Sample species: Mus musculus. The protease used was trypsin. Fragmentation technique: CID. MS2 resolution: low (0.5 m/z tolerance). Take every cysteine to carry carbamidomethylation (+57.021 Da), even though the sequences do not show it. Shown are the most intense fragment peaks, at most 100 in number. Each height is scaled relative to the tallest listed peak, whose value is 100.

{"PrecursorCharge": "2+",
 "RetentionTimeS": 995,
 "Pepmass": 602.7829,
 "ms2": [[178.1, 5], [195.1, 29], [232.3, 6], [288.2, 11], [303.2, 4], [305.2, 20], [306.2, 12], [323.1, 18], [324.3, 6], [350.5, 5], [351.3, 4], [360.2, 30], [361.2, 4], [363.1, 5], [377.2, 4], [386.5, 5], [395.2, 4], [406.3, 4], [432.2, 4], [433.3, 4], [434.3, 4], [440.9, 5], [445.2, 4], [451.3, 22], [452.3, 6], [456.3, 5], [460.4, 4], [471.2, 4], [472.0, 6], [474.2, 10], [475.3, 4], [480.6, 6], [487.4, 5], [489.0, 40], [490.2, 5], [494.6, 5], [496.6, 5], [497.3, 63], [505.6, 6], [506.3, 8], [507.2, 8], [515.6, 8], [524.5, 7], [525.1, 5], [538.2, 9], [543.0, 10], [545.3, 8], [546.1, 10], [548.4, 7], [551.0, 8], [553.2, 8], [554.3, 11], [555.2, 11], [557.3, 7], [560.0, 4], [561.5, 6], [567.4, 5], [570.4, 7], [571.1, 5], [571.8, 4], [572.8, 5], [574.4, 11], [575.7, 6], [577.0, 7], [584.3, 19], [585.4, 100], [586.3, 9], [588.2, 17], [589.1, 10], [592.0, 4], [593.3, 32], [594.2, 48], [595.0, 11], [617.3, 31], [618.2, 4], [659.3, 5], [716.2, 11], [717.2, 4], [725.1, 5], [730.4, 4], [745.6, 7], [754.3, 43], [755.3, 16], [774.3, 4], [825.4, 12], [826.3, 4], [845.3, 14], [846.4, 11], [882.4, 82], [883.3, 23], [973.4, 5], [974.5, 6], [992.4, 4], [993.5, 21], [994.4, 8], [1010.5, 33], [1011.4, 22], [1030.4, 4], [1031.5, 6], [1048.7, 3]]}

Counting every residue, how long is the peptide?
11 residues.

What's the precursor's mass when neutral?
Take the m/z, subtract 1.00728, multiply what remains by 2, and you get 1203.551 Da.

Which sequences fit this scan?
GHQGAHQEQGR
P(correct): 0.99

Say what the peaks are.
y_8: 882.4
prec-H2O++: 594.2
y_6: 754.3
y_9: 1010.5
y_5: 617.3
y_3: 360.2
b_2: 195.1
y_8 isotope: 883.3
y_9 isotope: 1011.4
b_5: 451.3
y_9-NH3: 993.5
b_3-H2O: 305.2
b_3: 323.1
b_6: 588.2
y_6 isotope: 755.3
b_8: 845.3
y_7: 825.4
y_10++: 574.4
b_7: 716.2
y_9-NH3 isotope: 994.4
y_2: 232.3
b_5 isotope: 452.3
b_4-NH3: 363.1
b_9: 973.4
y_4-H2O: 471.2
b_10: 1030.4
y_5 isotope: 618.2
y_9-H2O: 992.4
y_3 isotope: 361.2
y_7 isotope: 826.3
b_7 isotope: 717.2